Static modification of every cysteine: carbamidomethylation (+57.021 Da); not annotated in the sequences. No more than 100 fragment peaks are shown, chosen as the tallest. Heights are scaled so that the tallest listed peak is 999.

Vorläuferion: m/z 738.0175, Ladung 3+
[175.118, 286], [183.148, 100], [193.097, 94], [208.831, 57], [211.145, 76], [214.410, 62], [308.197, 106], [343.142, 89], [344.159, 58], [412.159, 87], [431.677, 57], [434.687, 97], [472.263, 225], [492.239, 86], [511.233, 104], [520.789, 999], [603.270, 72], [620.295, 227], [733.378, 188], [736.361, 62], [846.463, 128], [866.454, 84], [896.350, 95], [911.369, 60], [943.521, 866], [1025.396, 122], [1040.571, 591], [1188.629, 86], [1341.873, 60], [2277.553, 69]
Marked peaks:
* 175.118 = y1
* 183.148 = int(PL-CO)
* 211.145 = int(PL)
* 308.197 = int(PPL)
* 343.142 = b3
* 412.159 = b4-H2O
* 472.263 = y8++
* 492.239 = y4
* 511.233 = b5-H2O
* 520.789 = y9++
* 603.270 = y5-NH3
* 620.295 = y5
* 733.378 = y6
* 846.463 = y7
* 896.350 = b8
* 943.521 = y8
* 1025.396 = b9
* 1040.571 = y9
Likeliest peptide: NPMSVM[Oxidation]GYEFPPLLQTTDR, firm
Chemical formula: C97H150N24O31S2; Calculated mass: 2211.0340 Da; Cleavages seen: 10 of 18; Protein's organism: Aspergillus brasiliensis; Neutral mass: 2211.031 Da

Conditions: In terms of species, the sample is from Aspergillus brasiliensis CBS 101740. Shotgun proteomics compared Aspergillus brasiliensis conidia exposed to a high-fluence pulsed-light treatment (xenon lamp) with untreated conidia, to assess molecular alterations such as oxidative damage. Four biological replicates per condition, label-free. Experimental condition: strain: CBS 101740; material: conidia; treatment: pulsed light; dose: 1.24 J/cm2. Digestion: trypsin. The instrument in this experiment was Q Exactive HF.